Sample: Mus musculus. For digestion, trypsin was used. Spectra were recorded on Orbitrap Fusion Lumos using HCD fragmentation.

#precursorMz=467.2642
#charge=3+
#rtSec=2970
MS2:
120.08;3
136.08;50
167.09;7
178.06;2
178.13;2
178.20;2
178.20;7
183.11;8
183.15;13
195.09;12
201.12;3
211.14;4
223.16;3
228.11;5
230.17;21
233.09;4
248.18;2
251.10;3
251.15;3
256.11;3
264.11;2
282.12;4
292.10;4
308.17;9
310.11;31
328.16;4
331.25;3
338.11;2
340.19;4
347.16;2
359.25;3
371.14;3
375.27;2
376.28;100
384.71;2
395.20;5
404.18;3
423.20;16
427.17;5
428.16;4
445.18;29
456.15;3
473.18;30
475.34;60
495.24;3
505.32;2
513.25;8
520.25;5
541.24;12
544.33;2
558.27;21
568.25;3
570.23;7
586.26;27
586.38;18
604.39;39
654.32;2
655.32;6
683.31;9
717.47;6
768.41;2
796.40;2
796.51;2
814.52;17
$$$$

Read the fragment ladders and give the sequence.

The precursor m/z of 467.2642 at charge 3+ translates to a neutral mass of 1398.771 Da.

y series read C-terminus first; origin at water plus a proton (19.018):
y1 376.28: +357.26 = K(+229.16)
y2 475.34: +99.06 = V
y3 604.39: +129.05 = E
y4 717.47: +113.08 = L/I
y5 814.52: +97.05 = P
From the final y ion to the full peptide (MH+): 585.26 = a gap (residues unknown)

b series, read from the N-terminus, starting from a proton (1.007):
b(n) 473.18: +472.17 = a gap (residues unknown)
b(n) 586.26: +113.08 = L/I
b(n) 683.31: +97.05 = P
b(n) 796.40: +113.09 = L/I
From the last b ion to the whole peptide (MH+ - H2O): 585.37 = a gap (residues unknown)

Putting the steps together: [gap 472.17]LPLEVK(+229.16). This is not a full sequence. L = Leu or Ile.

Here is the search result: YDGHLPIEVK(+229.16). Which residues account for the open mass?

472.17 Da is YDGH, whose residues add up to 472.171.
Peptide mass: 1398.771 Da (calculated).

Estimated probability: 99%
Assignments:
136.08 → Y immonium
167.09 → internal GH-CO
183.15 → internal LP-CO
195.09 → internal GH
211.14 → internal LP
223.16 → internal HL-CO
230.17 → tag ion
251.10 → a2
251.15 → internal HL
308.17 → internal GHL
310.11 → internal DGH
340.19 → internal PIE
359.25 → y1-NH3
376.28 → y1
423.20 → internal DGHL
445.18 → a4
473.18 → b4
475.34 → y2
558.27 → a5
568.25 → b5-H2O
586.26 → b5
586.38 → y3-H2O
604.39 → y3
655.32 → a6
683.31 → b6
717.47 → y4
768.41 → a7
796.40 → b7
796.51 → y5-H2O
814.52 → y5